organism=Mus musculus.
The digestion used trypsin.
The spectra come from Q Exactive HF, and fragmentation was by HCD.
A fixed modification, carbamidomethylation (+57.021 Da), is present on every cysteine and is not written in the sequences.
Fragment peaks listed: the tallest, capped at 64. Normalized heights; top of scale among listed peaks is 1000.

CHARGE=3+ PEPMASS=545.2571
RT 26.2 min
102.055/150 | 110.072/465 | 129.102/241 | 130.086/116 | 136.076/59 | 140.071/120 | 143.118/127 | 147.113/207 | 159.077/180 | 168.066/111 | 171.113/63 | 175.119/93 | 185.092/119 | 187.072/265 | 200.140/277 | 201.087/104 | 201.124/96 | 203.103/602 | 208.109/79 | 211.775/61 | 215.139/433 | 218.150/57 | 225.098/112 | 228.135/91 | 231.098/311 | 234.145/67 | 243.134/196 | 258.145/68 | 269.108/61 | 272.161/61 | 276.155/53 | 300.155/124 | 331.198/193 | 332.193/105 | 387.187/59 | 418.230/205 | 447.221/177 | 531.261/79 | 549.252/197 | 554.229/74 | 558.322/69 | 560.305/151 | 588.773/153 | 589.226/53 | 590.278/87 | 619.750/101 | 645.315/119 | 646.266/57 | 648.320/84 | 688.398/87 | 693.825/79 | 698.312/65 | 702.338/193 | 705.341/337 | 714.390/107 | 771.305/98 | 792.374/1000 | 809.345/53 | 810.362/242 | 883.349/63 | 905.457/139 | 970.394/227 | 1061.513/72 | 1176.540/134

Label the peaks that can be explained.
147.113 -> y1, 218.150 -> y2, 332.193 -> y3, 447.221 -> y4, 560.305 -> y5, 688.398 -> y6, 1061.513 -> y9, 531.261 -> y9++, 1176.540 -> y10, 588.773 -> y10++, 645.315 -> y11++, 702.338 -> y12++, 231.098 -> b2, 129.102 -> y1-H2O, 130.086 -> y1-NH3, 200.140 -> y2-H2O, 201.124 -> y2-NH3, 693.825 -> y12-NH3++, 203.103 -> a2, 387.187 -> int EEK, 102.055 -> immonium E

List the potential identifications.
TENLDDEEKLN[Deamidated]NAK 0.90 / TENLDDEEKLNN[Deamidated]AK 0.10
Positional isomers that this scan does not fully resolve.